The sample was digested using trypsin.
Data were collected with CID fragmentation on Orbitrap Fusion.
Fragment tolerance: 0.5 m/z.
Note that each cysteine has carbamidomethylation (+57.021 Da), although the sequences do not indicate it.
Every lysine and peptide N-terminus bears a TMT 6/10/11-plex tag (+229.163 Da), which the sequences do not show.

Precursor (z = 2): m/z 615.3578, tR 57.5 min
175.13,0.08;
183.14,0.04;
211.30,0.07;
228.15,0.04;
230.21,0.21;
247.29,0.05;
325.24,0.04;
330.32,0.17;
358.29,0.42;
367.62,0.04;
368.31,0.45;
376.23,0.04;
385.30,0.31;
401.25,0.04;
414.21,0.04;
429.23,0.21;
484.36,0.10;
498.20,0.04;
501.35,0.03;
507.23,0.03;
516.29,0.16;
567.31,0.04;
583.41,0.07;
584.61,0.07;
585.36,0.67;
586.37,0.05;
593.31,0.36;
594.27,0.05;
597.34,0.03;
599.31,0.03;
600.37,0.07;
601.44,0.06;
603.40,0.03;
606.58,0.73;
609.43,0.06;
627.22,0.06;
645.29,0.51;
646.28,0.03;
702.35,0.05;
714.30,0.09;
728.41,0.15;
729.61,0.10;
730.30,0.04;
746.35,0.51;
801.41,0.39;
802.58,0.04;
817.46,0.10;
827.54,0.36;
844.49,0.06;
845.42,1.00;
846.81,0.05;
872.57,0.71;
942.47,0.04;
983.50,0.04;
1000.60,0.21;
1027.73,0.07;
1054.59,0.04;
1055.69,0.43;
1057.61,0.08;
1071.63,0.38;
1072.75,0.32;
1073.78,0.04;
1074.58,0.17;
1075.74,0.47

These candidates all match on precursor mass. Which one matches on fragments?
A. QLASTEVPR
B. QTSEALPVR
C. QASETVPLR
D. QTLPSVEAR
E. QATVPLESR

(C)
Matched b and y ions per candidate: 6 for A, 6 for B, 16 for C, 4 for D and 8 for E.

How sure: confident, 99%
Peaks accounted for: 175.13 is y1, 330.32 is a1, 358.29 is b1, 385.30 is y3, 429.23 is b2, 484.36 is y4, 498.20 is b3-H2O, 516.29 is b3, 567.31 is y5-H2O, 585.36 is y5, 586.37 is y5 13C, 606.58 is prec-H2O++, 645.29 is b4, 646.28 is b4 13C, 714.30 is y6, 728.41 is b5-H2O, 746.35 is b5, 801.41 is y7, 802.58 is y7 13C, 817.46 is a6, 845.42 is b6, 872.57 is y8, 942.47 is b7, 1055.69 is b8